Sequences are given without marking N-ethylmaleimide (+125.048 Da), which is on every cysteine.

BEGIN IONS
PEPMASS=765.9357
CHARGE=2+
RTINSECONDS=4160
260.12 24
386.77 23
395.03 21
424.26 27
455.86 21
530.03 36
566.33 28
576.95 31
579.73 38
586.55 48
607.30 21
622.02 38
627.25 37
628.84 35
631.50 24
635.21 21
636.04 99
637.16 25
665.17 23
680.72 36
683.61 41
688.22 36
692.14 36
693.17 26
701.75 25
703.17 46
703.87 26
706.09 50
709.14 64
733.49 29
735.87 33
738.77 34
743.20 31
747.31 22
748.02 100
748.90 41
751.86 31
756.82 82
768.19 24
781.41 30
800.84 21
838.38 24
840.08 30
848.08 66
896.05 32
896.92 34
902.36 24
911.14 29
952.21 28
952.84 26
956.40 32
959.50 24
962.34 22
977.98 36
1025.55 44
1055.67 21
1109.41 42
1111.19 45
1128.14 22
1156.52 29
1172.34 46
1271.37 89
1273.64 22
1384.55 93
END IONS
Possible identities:
1. IGSTFEGRPINVLK, 0.99
Theoretical neutral mass: 1529.8566 Da
Share of listed intensity explained: 28%
Backbone bonds with an ion: 9 of 13
Protein: Carboxypeptidase A1 (Cpa1, Q7TPZ8)
Residues: 148-161
Peak labels: y2 (260.12), a6 (607.30), b6 (635.21), y6-H2O (665.17), y12²⁺ (680.72), b7 (692.14), y13²⁺ (709.14), precursor-H2O²⁺ (756.82), b8 (848.08), y9 (1025.55), y10 or b11 (1172.34), b12 (1271.37), y11 (1273.64), b13 (1384.55)

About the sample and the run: Proteins were cut into peptides with trypsin. The fragmentation method was CID, and the measurements were made on Orbitrap Fusion Lumos. Fragments were measured at unit resolution, so match them within 0.5 m/z.